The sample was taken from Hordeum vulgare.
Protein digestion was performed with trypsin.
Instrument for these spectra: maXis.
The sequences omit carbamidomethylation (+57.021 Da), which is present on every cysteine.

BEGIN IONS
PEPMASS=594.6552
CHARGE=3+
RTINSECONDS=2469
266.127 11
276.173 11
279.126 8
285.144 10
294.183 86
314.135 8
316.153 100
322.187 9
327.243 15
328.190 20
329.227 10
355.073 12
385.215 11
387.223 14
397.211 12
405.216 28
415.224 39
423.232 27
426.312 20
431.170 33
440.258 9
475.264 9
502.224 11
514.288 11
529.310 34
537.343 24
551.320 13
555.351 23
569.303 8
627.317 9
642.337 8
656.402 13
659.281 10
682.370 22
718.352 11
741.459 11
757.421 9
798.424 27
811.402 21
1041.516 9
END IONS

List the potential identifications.
SVEVVKVTEEMKEFK
Reliability: 0.99

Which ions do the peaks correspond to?
y2+: 294.183
y3+: 423.232
y4+: 551.320
y5+: 682.370
y6+: 811.402
y8+: 1041.516
y13++: 798.424
b3+: 316.153
b4+: 415.224
b5+: 514.288
b7+: 741.459
y2-H2O+: 276.173
y3-H2O+: 405.216
b4-H2O+: 397.211
int. VVK: 327.243
int. VEV: 328.190
int. VVKV: 426.312

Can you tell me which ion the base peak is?
The m/z 316.153 peak is b3+, meaning the first 3 residues (SVE), charge 1+.